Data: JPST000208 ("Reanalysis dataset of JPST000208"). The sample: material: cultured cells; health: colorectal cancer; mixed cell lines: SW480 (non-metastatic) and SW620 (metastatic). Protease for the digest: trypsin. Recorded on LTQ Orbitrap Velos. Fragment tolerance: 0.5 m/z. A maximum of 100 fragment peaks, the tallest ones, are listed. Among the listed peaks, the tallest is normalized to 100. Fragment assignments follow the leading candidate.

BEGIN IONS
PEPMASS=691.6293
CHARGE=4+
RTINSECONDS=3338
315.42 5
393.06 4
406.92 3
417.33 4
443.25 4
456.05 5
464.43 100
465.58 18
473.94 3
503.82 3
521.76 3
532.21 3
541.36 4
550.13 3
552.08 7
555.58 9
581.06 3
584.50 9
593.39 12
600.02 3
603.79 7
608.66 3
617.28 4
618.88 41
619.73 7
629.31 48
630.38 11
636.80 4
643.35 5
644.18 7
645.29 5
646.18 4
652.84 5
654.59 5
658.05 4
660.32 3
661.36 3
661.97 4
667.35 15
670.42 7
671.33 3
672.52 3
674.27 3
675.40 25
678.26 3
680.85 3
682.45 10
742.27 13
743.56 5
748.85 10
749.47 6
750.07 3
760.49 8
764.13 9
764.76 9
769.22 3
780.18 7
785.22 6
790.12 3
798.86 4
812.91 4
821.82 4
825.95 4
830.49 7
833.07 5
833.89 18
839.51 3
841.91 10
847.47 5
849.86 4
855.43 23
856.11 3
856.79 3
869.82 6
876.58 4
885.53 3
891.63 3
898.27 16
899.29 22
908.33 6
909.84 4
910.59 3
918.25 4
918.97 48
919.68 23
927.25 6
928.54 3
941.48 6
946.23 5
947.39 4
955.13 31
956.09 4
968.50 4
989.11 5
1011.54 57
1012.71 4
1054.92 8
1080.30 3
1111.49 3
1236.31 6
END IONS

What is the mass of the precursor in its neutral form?
Multiplying (m/z − 1.00728) by 4 gives a neutral mass of 2762.488 Da.

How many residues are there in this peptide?
24 residues.

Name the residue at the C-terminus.
Arginine, R.

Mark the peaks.
417.33: y3 +KNR, 532.21: y4 +D, 629.31: y5 +P, 742.27: y6 +L, 855.43: y7 +L, 968.50: y8 +L, 764.76: y13 2+, 918.97: y16 2+ +PPD, 464.43: b8 2+, 618.88: b11 2+ +PPD, 667.35: b12 2+ +P, 748.85: b13 2+ +Y, 841.91: b15 2+ +VS, 898.27: b16 2+ +L, 955.13: b17 2+ +L, 1011.54: b18 2+ +L, 630.38: y5 M+1

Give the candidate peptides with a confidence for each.
- SLRQNGRDPPDPYVSLLLLPDKNR (prob. 0.99)

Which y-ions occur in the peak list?
y3, y4, y5, y6, y7, y8, y13 and y16.

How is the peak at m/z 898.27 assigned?
At m/z 898.27 the ion is b16 2+, which denotes the first 16 residues (SLRQNGRDPPDPYVSL), charge 2+.